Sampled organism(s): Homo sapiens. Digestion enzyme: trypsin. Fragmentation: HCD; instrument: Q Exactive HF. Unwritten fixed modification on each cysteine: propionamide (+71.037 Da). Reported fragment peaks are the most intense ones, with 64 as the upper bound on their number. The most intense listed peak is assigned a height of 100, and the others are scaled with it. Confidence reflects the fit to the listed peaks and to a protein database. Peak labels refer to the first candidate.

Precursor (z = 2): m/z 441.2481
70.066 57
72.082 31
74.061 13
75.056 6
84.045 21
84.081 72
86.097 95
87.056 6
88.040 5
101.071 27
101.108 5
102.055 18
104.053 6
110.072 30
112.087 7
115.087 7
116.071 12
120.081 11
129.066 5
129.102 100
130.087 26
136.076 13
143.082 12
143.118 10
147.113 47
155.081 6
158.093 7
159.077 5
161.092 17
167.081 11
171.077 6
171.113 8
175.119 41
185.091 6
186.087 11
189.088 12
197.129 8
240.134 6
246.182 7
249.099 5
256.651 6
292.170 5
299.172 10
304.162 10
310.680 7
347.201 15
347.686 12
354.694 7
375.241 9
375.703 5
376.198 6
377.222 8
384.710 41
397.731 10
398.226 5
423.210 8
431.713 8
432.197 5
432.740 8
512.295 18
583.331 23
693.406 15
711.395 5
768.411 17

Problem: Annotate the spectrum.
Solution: 175.119 = y_1 +R | 512.295 = y_4 +HTV | 256.651 = y_4++ | 583.331 = y_5 +A | 292.170 = y_5++ | 711.395 = y_6 +Q | 768.411 = y_7 +G | 384.710 = y_7++ | 171.113 = b_2 +IG | 299.172 = b_3 +Q | 158.093 = y_1-NH3 | 347.686 = y_6-NH3++ | 375.703 = y_7-H2O++ | 376.198 = y_7-NH3++ | 143.118 = a_2 | 432.740 = precursor-NH3++ | 72.082 = immonium V | 74.061 = immonium T | 84.045 = immonium Q-NH3 | 86.097 = immonium L/I | 101.071 = immonium Q | 110.072 = immonium H | 112.087 = immonium R-NH3

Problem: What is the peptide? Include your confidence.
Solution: IGQAHTVR
Confidence: very likely

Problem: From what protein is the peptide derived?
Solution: Diacylglycerol kinase epsilon (DGKE, P52429), residues 501 to 508.

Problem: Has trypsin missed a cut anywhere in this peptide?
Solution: Zero missed sites.

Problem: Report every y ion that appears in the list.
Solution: y1, y4, y5, y6 and y7.

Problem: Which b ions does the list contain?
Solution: b2 and b3.